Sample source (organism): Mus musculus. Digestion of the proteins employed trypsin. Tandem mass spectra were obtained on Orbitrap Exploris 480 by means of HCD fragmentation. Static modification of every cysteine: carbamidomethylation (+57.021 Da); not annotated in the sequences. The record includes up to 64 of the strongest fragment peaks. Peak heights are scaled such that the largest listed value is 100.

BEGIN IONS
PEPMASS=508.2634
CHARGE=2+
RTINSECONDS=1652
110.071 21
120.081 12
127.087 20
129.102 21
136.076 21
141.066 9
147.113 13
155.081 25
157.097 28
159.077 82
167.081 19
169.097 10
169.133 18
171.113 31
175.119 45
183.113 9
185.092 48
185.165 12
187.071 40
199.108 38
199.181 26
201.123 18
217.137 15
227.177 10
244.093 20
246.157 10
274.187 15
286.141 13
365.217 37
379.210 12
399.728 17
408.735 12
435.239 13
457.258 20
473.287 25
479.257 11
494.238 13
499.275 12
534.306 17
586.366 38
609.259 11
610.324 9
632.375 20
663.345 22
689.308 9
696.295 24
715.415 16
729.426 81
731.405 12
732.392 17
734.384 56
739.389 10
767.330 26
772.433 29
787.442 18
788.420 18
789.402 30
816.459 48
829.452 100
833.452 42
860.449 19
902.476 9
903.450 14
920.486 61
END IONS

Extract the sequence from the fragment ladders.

In neutral form, the 2+ precursor at m/z 508.2634 has a mass of 1014.512 Da.

y series | from C-terminus | start H2O + H+ (19.018):
y1 175.119: +156.101 = R
y2 246.157: +71.038 = A
y4 473.287: +227.130 = tentatively A + R, or L/I + N, or Q + V, order unknown
y5 586.366: +113.079 = L/I
y6 715.415: +129.049 = E
y7 772.433: +57.018 = G
y8 829.452: +57.019 = G
Between the last y ion and the whole peptide (MH+): 186.07 = tentatively W, or A + D, or E + G, order unknown

b fragments, read from the N-terminus, starting with one proton (1.007):
b? 187.071: +186.064 = tentatively W, or A + D, or E + G, order unknown
b? 244.093: +57.022 = G

These steps get as far as [186.064 Da]GGEL[227.130 Da]AR, leaving the gaps open. L stands for leucine or isoleucine, which have the same mass.

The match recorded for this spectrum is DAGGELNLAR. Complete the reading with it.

186.064 = DA (calculated 186.064)
227.130 = NL (calculated 227.127)
Its calculated mass is 1014.509 Da, and the precursor gives 1014.512.

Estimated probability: 0.99
Marked peaks: 159.077 is a2, 175.119 is y1, 187.071 is b2, 244.093 is b3, 246.157 is y2, 473.287 is y4, 586.366 is y5, 715.415 is y6, 772.433 is y7, 829.452 is y8